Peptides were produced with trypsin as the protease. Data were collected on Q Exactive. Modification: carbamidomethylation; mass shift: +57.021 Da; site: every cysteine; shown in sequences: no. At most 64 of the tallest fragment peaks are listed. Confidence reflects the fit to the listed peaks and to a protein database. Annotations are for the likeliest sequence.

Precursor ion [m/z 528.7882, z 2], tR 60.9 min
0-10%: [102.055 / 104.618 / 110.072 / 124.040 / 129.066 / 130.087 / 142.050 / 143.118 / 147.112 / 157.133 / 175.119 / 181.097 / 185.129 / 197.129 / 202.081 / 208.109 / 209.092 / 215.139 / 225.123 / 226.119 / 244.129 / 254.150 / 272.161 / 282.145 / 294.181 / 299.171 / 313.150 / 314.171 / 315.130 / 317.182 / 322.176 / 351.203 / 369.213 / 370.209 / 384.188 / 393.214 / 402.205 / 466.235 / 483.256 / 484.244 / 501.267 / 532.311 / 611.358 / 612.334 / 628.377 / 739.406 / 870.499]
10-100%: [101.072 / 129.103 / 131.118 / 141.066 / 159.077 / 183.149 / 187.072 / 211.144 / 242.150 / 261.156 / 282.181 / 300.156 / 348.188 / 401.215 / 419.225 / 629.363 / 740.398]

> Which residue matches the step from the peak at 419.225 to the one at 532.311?
Spacing 113.086 -> leucine or isoleucine (L/I), residue mass 113.084.

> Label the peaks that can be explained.
147.112,y_1 +K
261.156,y_2 +N
348.188,y_3 +S
419.225,y_4 +A
532.311,y_5 +I
629.363,y_6 +P
870.499,y_8 +LQ
187.072,b_2 +GE
300.156,b_3 +L
129.103,y_1-H2O
130.087,y_1-NH3
244.129,y_2-NH3
401.215,y_4-H2O
612.334,y_6-NH3
739.406,y_7-H2O
740.398,y_7-NH3
370.209,y_7-H2O²⁺
282.145,b_3-H2O
159.077,a_2
272.161,a_3
157.133,IA-CO internal
183.149,PI-CO internal
185.129,IA internal
202.081,SN internal
211.144,PI internal
226.119,QP internal
242.150,LQ internal
282.181,PIA internal
369.213,PIAS internal
483.256,PIASN internal
101.072,immonium Q
102.055,immonium E

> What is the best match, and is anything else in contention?
GELQPIASNK (99%)

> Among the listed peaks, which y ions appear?
y1, y2, y3, y4, y5, y6 and y8.

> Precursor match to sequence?
Error in ppm: +0.7 (calculated m/z 528.7878).